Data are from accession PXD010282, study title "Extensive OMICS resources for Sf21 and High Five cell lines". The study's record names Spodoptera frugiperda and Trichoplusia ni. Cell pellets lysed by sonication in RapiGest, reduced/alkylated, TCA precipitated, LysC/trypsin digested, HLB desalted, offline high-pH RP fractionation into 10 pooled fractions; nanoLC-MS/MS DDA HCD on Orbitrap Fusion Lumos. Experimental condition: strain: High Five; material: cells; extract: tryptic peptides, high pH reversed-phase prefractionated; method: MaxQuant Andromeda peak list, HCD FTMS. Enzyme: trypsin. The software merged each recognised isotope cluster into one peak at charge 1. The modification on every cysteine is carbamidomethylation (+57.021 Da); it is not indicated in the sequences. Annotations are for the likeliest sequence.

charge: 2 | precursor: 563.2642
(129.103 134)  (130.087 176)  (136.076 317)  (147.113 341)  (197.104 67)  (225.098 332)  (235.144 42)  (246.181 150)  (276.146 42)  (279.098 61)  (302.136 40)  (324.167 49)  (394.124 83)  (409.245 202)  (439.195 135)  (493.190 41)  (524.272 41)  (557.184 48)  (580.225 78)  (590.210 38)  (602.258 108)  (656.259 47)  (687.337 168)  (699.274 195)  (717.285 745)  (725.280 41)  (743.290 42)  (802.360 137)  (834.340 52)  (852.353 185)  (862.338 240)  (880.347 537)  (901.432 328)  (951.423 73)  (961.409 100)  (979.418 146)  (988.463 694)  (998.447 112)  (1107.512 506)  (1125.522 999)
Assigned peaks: 147.113 y1; 246.181 y2; 409.245 y3; 524.272 y4; 687.337 y5; 802.360 y6; 901.432 y7; 988.463 y8; 225.098 b2; 324.167 b3; 439.195 b4; 602.258 b5; 717.285 b6; 880.347 b7; 979.418 b8; 129.103 y1-18; 130.087 y1-17; 699.274 b6-18; 862.338 b7-18; 961.409 b8-18; 197.104 a2; 852.353 a7; 951.423 a8; 1125.522 p; 279.098 int(DY); 302.136 int(SVD); 394.124 int(DYD); 493.190 int(VDYD); 136.076 imm Y
Top hit: HSVDYDYVK - confident, 99%
PTMs: none
Molecular formula: C51H72N12O17
Calculated monoisotopic mass: 1124.5138 Da
Protein match: Thiosulfate sulfurtransferase, mitochondrial (LOC113500775, A0A7E5W9V7)
Location: 69-77
Organism: Trichoplusia ni
Precursor neutral mass: 1124.514 Da